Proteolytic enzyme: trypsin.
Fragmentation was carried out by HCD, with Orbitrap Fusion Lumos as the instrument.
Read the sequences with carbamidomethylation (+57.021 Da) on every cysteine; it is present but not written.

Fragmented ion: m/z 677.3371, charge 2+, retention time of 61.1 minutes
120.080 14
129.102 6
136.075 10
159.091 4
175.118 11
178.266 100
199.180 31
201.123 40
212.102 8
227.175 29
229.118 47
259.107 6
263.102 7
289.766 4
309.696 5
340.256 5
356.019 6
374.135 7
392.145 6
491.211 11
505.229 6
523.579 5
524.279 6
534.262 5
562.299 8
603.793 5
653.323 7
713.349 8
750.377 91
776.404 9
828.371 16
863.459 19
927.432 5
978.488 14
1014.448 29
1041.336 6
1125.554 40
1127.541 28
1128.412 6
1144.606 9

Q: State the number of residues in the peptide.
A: It has 11 residues.

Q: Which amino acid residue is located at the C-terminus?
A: Arginine (R)

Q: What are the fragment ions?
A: 175.118 y1, 524.279 y4, 653.323 y5, 750.377 y6, 863.459 y7, 978.488 y8, 1125.554 y9, 229.118 b2, 491.211 b4, 201.123 a2, 263.102 internal FD, 374.135 internal EFD-H2O, 392.145 internal EFD, 505.229 internal EFDL, 120.080 imm F, 136.075 imm Y

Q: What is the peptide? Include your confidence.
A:
#1 VEFDLPEYSVR: 99%

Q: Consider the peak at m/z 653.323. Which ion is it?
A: At m/z 653.323: y5, corresponding to the last 5 residues (EYSVR), charge 1+.

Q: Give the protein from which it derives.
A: Sorting nexin-30 (SNX30, A0A096P0U9, Papio anubis), residues 120 to 130.

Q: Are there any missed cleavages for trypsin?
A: Missed sites: 0.